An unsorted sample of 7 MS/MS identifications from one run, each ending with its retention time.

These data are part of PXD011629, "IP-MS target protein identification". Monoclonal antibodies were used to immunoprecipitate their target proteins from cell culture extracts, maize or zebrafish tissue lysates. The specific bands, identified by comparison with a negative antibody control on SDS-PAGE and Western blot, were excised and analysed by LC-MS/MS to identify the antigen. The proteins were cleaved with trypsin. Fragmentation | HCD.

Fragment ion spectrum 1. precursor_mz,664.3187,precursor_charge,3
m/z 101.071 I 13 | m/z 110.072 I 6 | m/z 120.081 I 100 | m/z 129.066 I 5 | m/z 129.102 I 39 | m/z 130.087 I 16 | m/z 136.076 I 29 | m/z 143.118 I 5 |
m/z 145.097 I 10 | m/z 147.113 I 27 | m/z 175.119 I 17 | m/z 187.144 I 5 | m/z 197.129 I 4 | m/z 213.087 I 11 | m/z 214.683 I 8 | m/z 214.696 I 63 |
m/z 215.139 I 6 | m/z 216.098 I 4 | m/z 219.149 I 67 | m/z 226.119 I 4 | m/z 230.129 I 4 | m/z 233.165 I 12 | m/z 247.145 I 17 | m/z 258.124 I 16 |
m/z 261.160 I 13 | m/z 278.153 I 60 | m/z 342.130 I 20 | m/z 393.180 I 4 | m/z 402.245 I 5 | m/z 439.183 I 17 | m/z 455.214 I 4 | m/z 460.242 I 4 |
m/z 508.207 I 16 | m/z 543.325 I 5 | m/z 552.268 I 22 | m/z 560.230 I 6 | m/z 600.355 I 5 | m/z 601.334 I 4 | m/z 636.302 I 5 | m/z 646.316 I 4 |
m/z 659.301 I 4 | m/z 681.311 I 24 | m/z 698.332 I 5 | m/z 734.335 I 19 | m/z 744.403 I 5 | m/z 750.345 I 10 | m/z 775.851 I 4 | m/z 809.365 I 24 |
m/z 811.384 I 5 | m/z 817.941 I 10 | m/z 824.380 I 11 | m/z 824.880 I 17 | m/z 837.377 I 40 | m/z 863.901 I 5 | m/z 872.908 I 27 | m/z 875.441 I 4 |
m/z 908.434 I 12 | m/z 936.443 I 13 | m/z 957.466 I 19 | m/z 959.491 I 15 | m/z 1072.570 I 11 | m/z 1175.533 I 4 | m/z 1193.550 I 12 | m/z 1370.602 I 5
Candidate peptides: {"VFPPDEIEQVSNKDDMK": "99%"}
Marked peaks:
m/z 101.071 I 13 = Imm-Q | m/z 110.072 I 6 = ? | m/z 120.081 I 100 = Imm-F | m/z 129.066 I 5 = ? | m/z 129.102 I 39 = y1-H2O | m/z 130.087 I 16 = y1-NH3 | m/z 136.076 I 29 = ? | m/z 143.118 I 5 = ? |
m/z 145.097 I 10 = ? | m/z 147.113 I 27 = y1 | m/z 175.119 I 17 = ? | m/z 187.144 I 5 = ? | m/z 197.129 I 4 = ? | m/z 213.087 I 11 = int(PD) | m/z 214.683 I 8 = ? | m/z 214.696 I 63 = ? |
m/z 215.139 I 6 = ? | m/z 216.098 I 4 = ? | m/z 219.149 I 67 = a2 | m/z 226.119 I 4 = ? | m/z 230.129 I 4 = ? | m/z 233.165 I 12 = ? | m/z 247.145 I 17 = b2 | m/z 258.124 I 16 = ? |
m/z 261.160 I 13 = ? | m/z 278.153 I 60 = y2 | m/z 342.130 I 20 = int(PDE) | m/z 393.180 I 4 = y3 | m/z 402.245 I 5 = ? | m/z 439.183 I 17 = int(PPDE) | m/z 455.214 I 4 = int(PDEI) | m/z 460.242 I 4 = ? |
m/z 508.207 I 16 = y4 | m/z 543.325 I 5 = ? | m/z 552.268 I 22 = int(PPDEI) | m/z 560.230 I 6 = ? | m/z 600.355 I 5 = ? | m/z 601.334 I 4 = ? | m/z 636.302 I 5 = y5 | m/z 646.316 I 4 = ? |
m/z 659.301 I 4 = ? | m/z 681.311 I 24 = int(PPDEIE) | m/z 698.332 I 5 = ? | m/z 734.335 I 19 = ? | m/z 744.403 I 5 = ? | m/z 750.345 I 10 = y6 | m/z 775.851 I 4 = y13++ | m/z 809.365 I 24 = ? |
m/z 811.384 I 5 = ? | m/z 817.941 I 10 = ? | m/z 824.380 I 11 = y14++ | m/z 824.880 I 17 = y14++ iso1 | m/z 837.377 I 40 = y7 | m/z 863.901 I 5 = y15-H2O++ | m/z 872.908 I 27 = y15++ | m/z 875.441 I 4 = ? |
m/z 908.434 I 12 = ? | m/z 936.443 I 13 = y8 | m/z 957.466 I 19 = ? | m/z 959.491 I 15 = ? | m/z 1072.570 I 11 = ? | m/z 1175.533 I 4 = y10-H2O | m/z 1193.550 I 12 = y10 | m/z 1370.602 I 5 = ?
RT (min): 40.1

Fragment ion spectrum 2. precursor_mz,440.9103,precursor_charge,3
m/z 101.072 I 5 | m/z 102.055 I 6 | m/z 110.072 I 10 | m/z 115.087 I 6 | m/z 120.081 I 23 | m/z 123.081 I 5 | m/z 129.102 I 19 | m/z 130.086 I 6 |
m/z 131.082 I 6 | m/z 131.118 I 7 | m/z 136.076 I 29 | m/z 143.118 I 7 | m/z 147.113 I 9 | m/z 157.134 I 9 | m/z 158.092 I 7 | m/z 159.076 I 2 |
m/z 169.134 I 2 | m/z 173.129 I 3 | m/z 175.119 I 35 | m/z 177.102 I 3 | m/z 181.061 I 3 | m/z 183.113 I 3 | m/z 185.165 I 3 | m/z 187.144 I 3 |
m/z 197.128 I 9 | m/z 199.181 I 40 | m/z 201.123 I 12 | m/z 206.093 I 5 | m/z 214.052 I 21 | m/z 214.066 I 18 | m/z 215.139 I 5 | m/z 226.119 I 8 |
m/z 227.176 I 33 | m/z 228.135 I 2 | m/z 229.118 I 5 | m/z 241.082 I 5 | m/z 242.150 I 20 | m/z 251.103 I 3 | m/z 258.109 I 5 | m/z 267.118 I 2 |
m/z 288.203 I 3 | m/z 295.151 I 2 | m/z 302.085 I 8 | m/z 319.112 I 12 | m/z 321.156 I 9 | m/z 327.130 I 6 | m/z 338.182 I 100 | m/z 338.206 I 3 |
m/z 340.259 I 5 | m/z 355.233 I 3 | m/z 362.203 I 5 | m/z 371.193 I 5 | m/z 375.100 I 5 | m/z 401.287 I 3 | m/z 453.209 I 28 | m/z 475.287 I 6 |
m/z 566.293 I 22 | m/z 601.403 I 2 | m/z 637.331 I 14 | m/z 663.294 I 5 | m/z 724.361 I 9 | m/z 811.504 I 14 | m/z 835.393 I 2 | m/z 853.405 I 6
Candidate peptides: {"IIIQESALDYR": "99%"}
Marked peaks:
m/z 101.072 I 5 = Imm-Q | m/z 102.055 I 6 = Imm-E | m/z 110.072 I 10 = ? | m/z 115.087 I 6 = ? | m/z 120.081 I 23 = ? | m/z 123.081 I 5 = ? | m/z 129.102 I 19 = ? | m/z 130.086 I 6 = ? |
m/z 131.082 I 6 = int(SA-CO) | m/z 131.118 I 7 = ? | m/z 136.076 I 29 = Imm-Y | m/z 143.118 I 7 = ? | m/z 147.113 I 9 = ? | m/z 157.134 I 9 = ? | m/z 158.092 I 7 = y1-NH3 | m/z 159.076 I 2 = int(SA) |
m/z 169.134 I 2 = ? | m/z 173.129 I 3 = ? | m/z 175.119 I 35 = y1 | m/z 177.102 I 3 = ? | m/z 181.061 I 3 = ? | m/z 183.113 I 3 = ? | m/z 185.165 I 3 = ? | m/z 187.144 I 3 = ? |
m/z 197.128 I 9 = ? | m/z 199.181 I 40 = a2 | m/z 201.123 I 12 = int(LD-CO) | m/z 206.093 I 5 = ? | m/z 214.052 I 21 = ? | m/z 214.066 I 18 = ? | m/z 215.139 I 5 = ? | m/z 226.119 I 8 = ? |
m/z 227.176 I 33 = b2 | m/z 228.135 I 2 = ? | m/z 229.118 I 5 = int(LD) | m/z 241.082 I 5 = ? | m/z 242.150 I 20 = int(IQ) | m/z 251.103 I 3 = ? | m/z 258.109 I 5 = int(QE) | m/z 267.118 I 2 = ? |
m/z 288.203 I 3 = ? | m/z 295.151 I 2 = ? | m/z 302.085 I 8 = ? | m/z 319.112 I 12 = ? | m/z 321.156 I 9 = y2-NH3 | m/z 327.130 I 6 = ? | m/z 338.182 I 100 = y2 | m/z 338.206 I 3 = ? |
m/z 340.259 I 5 = b3 | m/z 355.233 I 3 = int(IIQ) | m/z 362.203 I 5 = ? | m/z 371.193 I 5 = int(IQE) | m/z 375.100 I 5 = ? | m/z 401.287 I 3 = ? | m/z 453.209 I 28 = y3 | m/z 475.287 I 6 = ? |
m/z 566.293 I 22 = y4 | m/z 601.403 I 2 = ? | m/z 637.331 I 14 = y5 | m/z 663.294 I 5 = ? | m/z 724.361 I 9 = y6 | m/z 811.504 I 14 = ? | m/z 835.393 I 2 = y7-H2O | m/z 853.405 I 6 = y7
RT (min): 42.2

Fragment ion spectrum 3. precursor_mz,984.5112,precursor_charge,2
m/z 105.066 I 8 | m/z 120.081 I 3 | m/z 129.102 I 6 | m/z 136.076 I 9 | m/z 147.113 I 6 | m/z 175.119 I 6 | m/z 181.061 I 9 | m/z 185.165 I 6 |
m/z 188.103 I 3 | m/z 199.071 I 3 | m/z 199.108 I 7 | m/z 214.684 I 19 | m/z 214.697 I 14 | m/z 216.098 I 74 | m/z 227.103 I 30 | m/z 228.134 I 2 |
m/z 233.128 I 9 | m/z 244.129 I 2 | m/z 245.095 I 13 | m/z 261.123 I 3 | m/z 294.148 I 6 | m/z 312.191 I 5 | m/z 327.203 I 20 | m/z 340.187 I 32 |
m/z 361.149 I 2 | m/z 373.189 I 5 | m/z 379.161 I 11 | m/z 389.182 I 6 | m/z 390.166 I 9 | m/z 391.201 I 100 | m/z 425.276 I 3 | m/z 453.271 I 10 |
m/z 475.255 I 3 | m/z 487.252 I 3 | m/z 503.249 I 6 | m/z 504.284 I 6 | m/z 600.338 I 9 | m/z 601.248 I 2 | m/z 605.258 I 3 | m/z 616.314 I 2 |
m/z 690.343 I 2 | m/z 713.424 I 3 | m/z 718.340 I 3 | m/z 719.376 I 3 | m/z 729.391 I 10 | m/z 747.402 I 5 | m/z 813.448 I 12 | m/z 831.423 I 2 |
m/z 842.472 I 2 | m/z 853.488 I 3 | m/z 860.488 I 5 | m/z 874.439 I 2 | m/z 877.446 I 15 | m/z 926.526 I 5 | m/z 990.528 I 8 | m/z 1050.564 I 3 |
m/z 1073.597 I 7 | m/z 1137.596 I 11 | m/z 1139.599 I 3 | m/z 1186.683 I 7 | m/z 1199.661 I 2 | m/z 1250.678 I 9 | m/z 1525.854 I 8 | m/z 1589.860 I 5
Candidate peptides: {"SQYPEIIFLGTGSAIPM[Oxidation]K": "99%"}
Marked peaks:
m/z 105.066 I 8 = ? | m/z 120.081 I 3 = Imm-F | m/z 129.102 I 6 = y1-H2O | m/z 136.076 I 9 = Imm-Y | m/z 147.113 I 6 = y1 | m/z 175.119 I 6 = ? | m/z 181.061 I 9 = ? | m/z 185.165 I 6 = ? |
m/z 188.103 I 3 = a2 | m/z 199.071 I 3 = b2-NH3 | m/z 199.108 I 7 = int(PE-CO) | m/z 214.684 I 19 = ? | m/z 214.697 I 14 = ? | m/z 216.098 I 74 = b2 | m/z 227.103 I 30 = int(PE) | m/z 228.134 I 2 = ? |
m/z 233.128 I 9 = int(YP-CO) | m/z 244.129 I 2 = ? | m/z 245.095 I 13 = int(PM[Oxidation]) | m/z 261.123 I 3 = int(YP) | m/z 294.148 I 6 = y2 | m/z 312.191 I 5 = ? | m/z 327.203 I 20 = y3-CH4SO | m/z 340.187 I 32 = int(PEI) |
m/z 361.149 I 2 = b3-H2O | m/z 373.189 I 5 = y3-H2O | m/z 379.161 I 11 = b3 | m/z 389.182 I 6 = int(QYP) | m/z 390.166 I 9 = int(YPE) | m/z 391.201 I 100 = y3 | m/z 425.276 I 3 = ? | m/z 453.271 I 10 = int(PEII) |
m/z 475.255 I 3 = ? | m/z 487.252 I 3 = ? | m/z 503.249 I 6 = int(YPEI) | m/z 504.284 I 6 = y4 | m/z 600.338 I 9 = int(PEIIF) | m/z 601.248 I 2 = ? | m/z 605.258 I 3 = b5 | m/z 616.314 I 2 = ? |
m/z 690.343 I 2 = a6 | m/z 713.424 I 3 = int(PEIIFL) | m/z 718.340 I 3 = b6 | m/z 719.376 I 3 = y7 | m/z 729.391 I 10 = ? | m/z 747.402 I 5 = ? | m/z 813.448 I 12 = y9-CH4SO | m/z 831.423 I 2 = b7 |
m/z 842.472 I 2 = ? | m/z 853.488 I 3 = ? | m/z 860.488 I 5 = ? | m/z 874.439 I 2 = ? | m/z 877.446 I 15 = y9 | m/z 926.526 I 5 = y10-CH4SO | m/z 990.528 I 8 = y10 | m/z 1050.564 I 3 = ? |
m/z 1073.597 I 7 = y11-CH4SO | m/z 1137.596 I 11 = y11 | m/z 1139.599 I 3 = ? | m/z 1186.683 I 7 = y12-CH4SO | m/z 1199.661 I 2 = ? | m/z 1250.678 I 9 = y12 | m/z 1525.854 I 8 = y15-CH4SO | m/z 1589.860 I 5 = y15
RT (min): 54.8

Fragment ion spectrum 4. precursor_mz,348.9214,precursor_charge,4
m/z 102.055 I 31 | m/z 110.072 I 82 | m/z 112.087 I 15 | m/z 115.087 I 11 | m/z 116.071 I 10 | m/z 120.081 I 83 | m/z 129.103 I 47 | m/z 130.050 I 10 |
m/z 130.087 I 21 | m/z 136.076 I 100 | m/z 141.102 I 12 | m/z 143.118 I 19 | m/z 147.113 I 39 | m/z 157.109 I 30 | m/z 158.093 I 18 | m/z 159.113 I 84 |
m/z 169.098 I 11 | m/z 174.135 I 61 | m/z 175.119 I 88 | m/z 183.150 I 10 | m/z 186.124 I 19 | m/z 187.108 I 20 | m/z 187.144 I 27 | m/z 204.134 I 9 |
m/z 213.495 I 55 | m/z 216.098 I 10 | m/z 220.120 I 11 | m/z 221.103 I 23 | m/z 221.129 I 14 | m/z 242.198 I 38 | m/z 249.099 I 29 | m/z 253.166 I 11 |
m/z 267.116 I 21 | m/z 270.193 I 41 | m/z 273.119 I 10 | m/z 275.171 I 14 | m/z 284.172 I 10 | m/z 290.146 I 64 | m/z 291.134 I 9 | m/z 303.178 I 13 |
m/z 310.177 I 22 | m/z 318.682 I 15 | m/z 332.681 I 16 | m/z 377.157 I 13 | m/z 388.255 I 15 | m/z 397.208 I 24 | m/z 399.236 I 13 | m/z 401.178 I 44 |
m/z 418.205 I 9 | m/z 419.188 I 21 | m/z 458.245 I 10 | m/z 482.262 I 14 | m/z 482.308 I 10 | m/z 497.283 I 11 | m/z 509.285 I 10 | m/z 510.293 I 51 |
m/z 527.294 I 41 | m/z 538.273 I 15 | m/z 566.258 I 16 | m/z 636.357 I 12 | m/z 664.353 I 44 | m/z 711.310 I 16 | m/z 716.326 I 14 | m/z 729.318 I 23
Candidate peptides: {"RIEQHYFEDR": "99%"}
Marked peaks:
m/z 102.055 I 31 = Imm-E | m/z 110.072 I 82 = Imm-H | m/z 112.087 I 15 = Imm-R-NH3 | m/z 115.087 I 11 = ? | m/z 116.071 I 10 = ? | m/z 120.081 I 83 = Imm-F | m/z 129.103 I 47 = ? | m/z 130.050 I 10 = ? |
m/z 130.087 I 21 = ? | m/z 136.076 I 100 = Imm-Y | m/z 141.102 I 12 = ? | m/z 143.118 I 19 = ? | m/z 147.113 I 39 = ? | m/z 157.109 I 30 = y1-H2O | m/z 158.093 I 18 = y1-NH3 | m/z 159.113 I 84 = ? |
m/z 169.098 I 11 = ? | m/z 174.135 I 61 = ? | m/z 175.119 I 88 = y1 | m/z 183.150 I 10 = ? | m/z 186.124 I 19 = ? | m/z 187.108 I 20 = ? | m/z 187.144 I 27 = ? | m/z 204.134 I 9 = ? |
m/z 213.495 I 55 = ? | m/z 216.098 I 10 = ? | m/z 220.120 I 11 = ? | m/z 221.103 I 23 = ? | m/z 221.129 I 14 = ? | m/z 242.198 I 38 = a2 | m/z 249.099 I 29 = ? | m/z 253.166 I 11 = b2-NH3 |
m/z 267.116 I 21 = ? | m/z 270.193 I 41 = b2 | m/z 273.119 I 10 = y2-NH3 | m/z 275.171 I 14 = ? | m/z 284.172 I 10 = ? | m/z 290.146 I 64 = y2 | m/z 291.134 I 9 = ? | m/z 303.178 I 13 = ? |
m/z 310.177 I 22 = ? | m/z 318.682 I 15 = ? | m/z 332.681 I 16 = b5++ | m/z 377.157 I 13 = ? | m/z 388.255 I 15 = ? | m/z 397.208 I 24 = ? | m/z 399.236 I 13 = b3 | m/z 401.178 I 44 = y3-H2O |
m/z 418.205 I 9 = ? | m/z 419.188 I 21 = y3 | m/z 458.245 I 10 = ? | m/z 482.262 I 14 = ? | m/z 482.308 I 10 = ? | m/z 497.283 I 11 = ? | m/z 509.285 I 10 = b4-H2O | m/z 510.293 I 51 = ? |
m/z 527.294 I 41 = b4 | m/z 538.273 I 15 = ? | m/z 566.258 I 16 = y4 | m/z 636.357 I 12 = a5 | m/z 664.353 I 44 = b5 | m/z 711.310 I 16 = y5-H2O | m/z 716.326 I 14 = ? | m/z 729.318 I 23 = y5
RT (min): 28.1

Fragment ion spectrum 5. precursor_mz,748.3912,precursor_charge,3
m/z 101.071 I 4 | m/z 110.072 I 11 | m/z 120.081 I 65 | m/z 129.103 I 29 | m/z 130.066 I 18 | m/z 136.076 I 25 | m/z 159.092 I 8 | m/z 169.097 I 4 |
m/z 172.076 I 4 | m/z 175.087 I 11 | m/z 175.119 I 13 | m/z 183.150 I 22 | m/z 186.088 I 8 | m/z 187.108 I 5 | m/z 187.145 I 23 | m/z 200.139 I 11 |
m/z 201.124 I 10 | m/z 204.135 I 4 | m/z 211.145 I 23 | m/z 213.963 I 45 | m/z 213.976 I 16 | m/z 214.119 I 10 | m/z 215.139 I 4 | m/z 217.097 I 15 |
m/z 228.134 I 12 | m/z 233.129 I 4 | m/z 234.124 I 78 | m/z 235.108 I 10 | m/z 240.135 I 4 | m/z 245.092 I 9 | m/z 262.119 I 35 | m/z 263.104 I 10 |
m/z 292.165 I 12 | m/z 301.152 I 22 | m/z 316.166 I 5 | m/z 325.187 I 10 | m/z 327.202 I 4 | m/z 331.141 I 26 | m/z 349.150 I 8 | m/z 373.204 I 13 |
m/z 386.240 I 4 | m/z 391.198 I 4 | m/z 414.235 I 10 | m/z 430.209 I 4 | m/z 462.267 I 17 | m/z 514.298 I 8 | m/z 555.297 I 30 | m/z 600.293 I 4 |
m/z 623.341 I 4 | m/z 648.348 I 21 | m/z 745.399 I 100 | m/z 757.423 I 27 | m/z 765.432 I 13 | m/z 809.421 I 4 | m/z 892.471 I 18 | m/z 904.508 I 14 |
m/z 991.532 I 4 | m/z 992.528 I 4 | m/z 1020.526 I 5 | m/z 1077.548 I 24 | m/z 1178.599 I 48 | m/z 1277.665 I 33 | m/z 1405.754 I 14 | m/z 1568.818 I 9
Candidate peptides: {"NFSVNLYKVTGQFPWSSLR": "99%"}
Marked peaks:
m/z 101.071 I 4 = Imm-Q | m/z 110.072 I 11 = ? | m/z 120.081 I 65 = Imm-F | m/z 129.103 I 29 = ? | m/z 130.066 I 18 = ? | m/z 136.076 I 25 = Imm-Y | m/z 159.092 I 8 = Imm-W | m/z 169.097 I 4 = int(SV-H2O) |
m/z 172.076 I 4 = ? | m/z 175.087 I 11 = ? | m/z 175.119 I 13 = y1 | m/z 183.150 I 22 = ? | m/z 186.088 I 8 = int(GQ) | m/z 187.108 I 5 = int(SV) | m/z 187.145 I 23 = ? | m/z 200.139 I 11 = int(NL-CO) |
m/z 201.124 I 10 = int(VT) | m/z 204.135 I 4 = ? | m/z 211.145 I 23 = ? | m/z 213.963 I 45 = ? | m/z 213.976 I 16 = ? | m/z 214.119 I 10 = int(VN) | m/z 215.139 I 4 = ? | m/z 217.097 I 15 = int(FS-H2O) |
m/z 228.134 I 12 = int(NL) | m/z 233.129 I 4 = ? | m/z 234.124 I 78 = a2 | m/z 235.108 I 10 = int(FS) | m/z 240.135 I 4 = ? | m/z 245.092 I 9 = b2-NH3 | m/z 262.119 I 35 = b2 | m/z 263.104 I 10 = ? |
m/z 292.165 I 12 = int(YK) | m/z 301.152 I 22 = int(SVN) | m/z 316.166 I 5 = y5-NH3++ | m/z 325.187 I 10 = ? | m/z 327.202 I 4 = int(VNL) | m/z 331.141 I 26 = b3-H2O | m/z 349.150 I 8 = b3 | m/z 373.204 I 13 = y6++ |
m/z 386.240 I 4 = int(KVTG) | m/z 391.198 I 4 = int(NLY) | m/z 414.235 I 10 = int(SVNL) | m/z 430.209 I 4 = b4-H2O | m/z 462.267 I 17 = y4 | m/z 514.298 I 8 = ? | m/z 555.297 I 30 = ? | m/z 600.293 I 4 = ? |
m/z 623.341 I 4 = ? | m/z 648.348 I 21 = y5 | m/z 745.399 I 100 = y6 | m/z 757.423 I 27 = ? | m/z 765.432 I 13 = ? | m/z 809.421 I 4 = ? | m/z 892.471 I 18 = y7 | m/z 904.508 I 14 = ? |
m/z 991.532 I 4 = y17++ | m/z 992.528 I 4 = ? | m/z 1020.526 I 5 = y8 | m/z 1077.548 I 24 = y9 | m/z 1178.599 I 48 = y10 | m/z 1277.665 I 33 = y11 | m/z 1405.754 I 14 = y12 | m/z 1568.818 I 9 = y13
RT (min): 57.4

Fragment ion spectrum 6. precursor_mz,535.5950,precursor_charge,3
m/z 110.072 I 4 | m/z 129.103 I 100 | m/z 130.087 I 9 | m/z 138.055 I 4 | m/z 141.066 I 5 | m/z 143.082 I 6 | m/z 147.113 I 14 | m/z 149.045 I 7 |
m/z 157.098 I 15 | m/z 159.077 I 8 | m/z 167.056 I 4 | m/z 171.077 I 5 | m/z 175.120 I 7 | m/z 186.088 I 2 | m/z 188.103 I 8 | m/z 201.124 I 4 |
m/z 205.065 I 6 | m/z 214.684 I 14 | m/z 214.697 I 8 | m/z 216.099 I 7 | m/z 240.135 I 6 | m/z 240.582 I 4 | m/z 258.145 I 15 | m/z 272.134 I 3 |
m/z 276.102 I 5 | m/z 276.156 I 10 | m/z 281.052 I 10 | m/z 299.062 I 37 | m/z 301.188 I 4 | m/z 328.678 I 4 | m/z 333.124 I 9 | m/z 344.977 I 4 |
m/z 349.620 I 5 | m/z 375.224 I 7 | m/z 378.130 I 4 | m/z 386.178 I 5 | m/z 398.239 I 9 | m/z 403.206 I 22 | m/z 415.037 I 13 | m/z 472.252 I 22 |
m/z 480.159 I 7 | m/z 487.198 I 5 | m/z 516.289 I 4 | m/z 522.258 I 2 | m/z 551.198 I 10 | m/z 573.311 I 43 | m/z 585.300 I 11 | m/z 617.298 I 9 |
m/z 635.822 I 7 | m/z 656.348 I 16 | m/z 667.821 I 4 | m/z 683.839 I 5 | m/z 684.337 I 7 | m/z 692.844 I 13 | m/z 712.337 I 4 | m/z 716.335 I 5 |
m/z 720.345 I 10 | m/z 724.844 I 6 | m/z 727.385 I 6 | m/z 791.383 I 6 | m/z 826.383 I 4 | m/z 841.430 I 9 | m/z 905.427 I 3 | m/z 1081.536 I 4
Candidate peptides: {"GVNTGGREPNTM[Oxidation]VEK": "99%"}
Marked peaks:
m/z 110.072 I 4 = ? | m/z 129.103 I 100 = a2 | m/z 130.087 I 9 = y1-NH3 | m/z 138.055 I 4 = ? | m/z 141.066 I 5 = ? | m/z 143.082 I 6 = ? | m/z 147.113 I 14 = y1 | m/z 149.045 I 7 = ? |
m/z 157.098 I 15 = b2 | m/z 159.077 I 8 = ? | m/z 167.056 I 4 = ? | m/z 171.077 I 5 = ? | m/z 175.120 I 7 = ? | m/z 186.088 I 2 = ? | m/z 188.103 I 8 = ? | m/z 201.124 I 4 = ? |
m/z 205.065 I 6 = ? | m/z 214.684 I 14 = ? | m/z 214.697 I 8 = ? | m/z 216.099 I 7 = int(TGG) | m/z 240.135 I 6 = ? | m/z 240.582 I 4 = ? | m/z 258.145 I 15 = y2-H2O | m/z 272.134 I 3 = ? |
m/z 276.102 I 5 = ? | m/z 276.156 I 10 = y2 | m/z 281.052 I 10 = ? | m/z 299.062 I 37 = ? | m/z 301.188 I 4 = ? | m/z 328.678 I 4 = ? | m/z 333.124 I 9 = ? | m/z 344.977 I 4 = ? |
m/z 349.620 I 5 = ? | m/z 375.224 I 7 = y3 | m/z 378.130 I 4 = ? | m/z 386.178 I 5 = ? | m/z 398.239 I 9 = ? | m/z 403.206 I 22 = ? | m/z 415.037 I 13 = ? | m/z 472.252 I 22 = ? |
m/z 480.159 I 7 = ? | m/z 487.198 I 5 = ? | m/z 516.289 I 4 = ? | m/z 522.258 I 2 = y4 | m/z 551.198 I 10 = ? | m/z 573.311 I 43 = ? | m/z 585.300 I 11 = y11-CH4SO++ | m/z 617.298 I 9 = y11++ |
m/z 635.822 I 7 = y12-CH4SO++ | m/z 656.348 I 16 = ? | m/z 667.821 I 4 = y12++ | m/z 683.839 I 5 = ? | m/z 684.337 I 7 = ? | m/z 692.844 I 13 = y13-CH4SO++ | m/z 712.337 I 4 = ? | m/z 716.335 I 5 = y13-NH3++ |
m/z 720.345 I 10 = ? | m/z 724.844 I 6 = y13++ | m/z 727.385 I 6 = ? | m/z 791.383 I 6 = ? | m/z 826.383 I 4 = ? | m/z 841.430 I 9 = ? | m/z 905.427 I 3 = ? | m/z 1081.536 I 4 = ?
RT (min): 23.6

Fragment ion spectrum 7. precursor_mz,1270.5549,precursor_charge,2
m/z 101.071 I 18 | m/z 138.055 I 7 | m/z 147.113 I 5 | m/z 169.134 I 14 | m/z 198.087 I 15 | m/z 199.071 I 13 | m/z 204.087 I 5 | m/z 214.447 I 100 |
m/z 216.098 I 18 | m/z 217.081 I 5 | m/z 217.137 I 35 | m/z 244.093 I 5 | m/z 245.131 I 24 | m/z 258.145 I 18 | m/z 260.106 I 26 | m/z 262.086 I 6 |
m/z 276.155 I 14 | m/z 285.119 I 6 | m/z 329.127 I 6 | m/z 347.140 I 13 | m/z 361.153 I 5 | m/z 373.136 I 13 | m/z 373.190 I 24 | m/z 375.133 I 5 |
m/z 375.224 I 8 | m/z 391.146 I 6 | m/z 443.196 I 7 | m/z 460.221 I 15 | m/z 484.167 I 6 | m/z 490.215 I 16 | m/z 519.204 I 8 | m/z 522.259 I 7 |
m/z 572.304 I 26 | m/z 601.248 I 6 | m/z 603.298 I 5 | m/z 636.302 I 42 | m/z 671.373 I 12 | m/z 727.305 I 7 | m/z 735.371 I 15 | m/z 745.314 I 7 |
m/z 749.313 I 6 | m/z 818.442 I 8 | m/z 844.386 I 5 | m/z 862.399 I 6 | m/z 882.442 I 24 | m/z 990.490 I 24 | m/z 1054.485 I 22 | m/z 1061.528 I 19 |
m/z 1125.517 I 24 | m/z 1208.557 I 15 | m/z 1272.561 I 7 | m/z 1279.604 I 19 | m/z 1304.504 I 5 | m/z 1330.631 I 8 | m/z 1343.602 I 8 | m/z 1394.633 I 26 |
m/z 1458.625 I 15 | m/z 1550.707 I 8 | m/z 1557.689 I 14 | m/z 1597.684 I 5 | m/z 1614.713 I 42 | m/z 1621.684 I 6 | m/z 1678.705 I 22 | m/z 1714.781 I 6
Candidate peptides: {"IMQSSSEVGYDAM[Oxidation]AGDFVNM[Oxidation]VEK": "99%"}
Marked peaks:
m/z 101.071 I 18 = Imm-Q | m/z 138.055 I 7 = ? | m/z 147.113 I 5 = y1 | m/z 169.134 I 14 = ? | m/z 198.087 I 15 = ? | m/z 199.071 I 13 = ? | m/z 204.087 I 5 = ? | m/z 214.447 I 100 = ? |
m/z 216.098 I 18 = ? | m/z 217.081 I 5 = ? | m/z 217.137 I 35 = a2 | m/z 244.093 I 5 = int(AGD) | m/z 245.131 I 24 = b2 | m/z 258.145 I 18 = y2-H2O | m/z 260.106 I 26 = ? | m/z 262.086 I 6 = ? |
m/z 276.155 I 14 = y2 | m/z 285.119 I 6 = ? | m/z 329.127 I 6 = int(MQS-H2O) | m/z 347.140 I 13 = int(MQS) | m/z 361.153 I 5 = int(VNM[Oxidation]) | m/z 373.136 I 13 = ? | m/z 373.190 I 24 = b3 | m/z 375.133 I 5 = ? |
m/z 375.224 I 8 = y3 | m/z 391.146 I 6 = int(SSSE) | m/z 443.196 I 7 = b4-NH3 | m/z 460.221 I 15 = b4 | m/z 484.167 I 6 = ? | m/z 490.215 I 16 = ? | m/z 519.204 I 8 = ? | m/z 522.259 I 7 = y4 |
m/z 572.304 I 26 = y5-CH4SO | m/z 601.248 I 6 = ? | m/z 603.298 I 5 = ? | m/z 636.302 I 42 = y5 | m/z 671.373 I 12 = y6-CH4SO | m/z 727.305 I 7 = ? | m/z 735.371 I 15 = y6 | m/z 745.314 I 7 = b7-H2O |
m/z 749.313 I 6 = ? | m/z 818.442 I 8 = y7-CH4SO | m/z 844.386 I 5 = b8-H2O | m/z 862.399 I 6 = b8 | m/z 882.442 I 24 = y7 | m/z 990.490 I 24 = y9-CH4SO | m/z 1054.485 I 22 = y9 | m/z 1061.528 I 19 = y10-CH4SO |
m/z 1125.517 I 24 = y10 | m/z 1208.557 I 15 = y11-CH4SO | m/z 1272.561 I 7 = y11 | m/z 1279.604 I 19 = y12-CH4SO | m/z 1304.504 I 5 = ? | m/z 1330.631 I 8 = ? | m/z 1343.602 I 8 = y12 | m/z 1394.633 I 26 = y13-CH4SO |
m/z 1458.625 I 15 = y13 | m/z 1550.707 I 8 = ? | m/z 1557.689 I 14 = y14-CH4SO | m/z 1597.684 I 5 = ? | m/z 1614.713 I 42 = y15-CH4SO | m/z 1621.684 I 6 = y14 | m/z 1678.705 I 22 = y15 | m/z 1714.781 I 6 = ?
RT (min): 43.8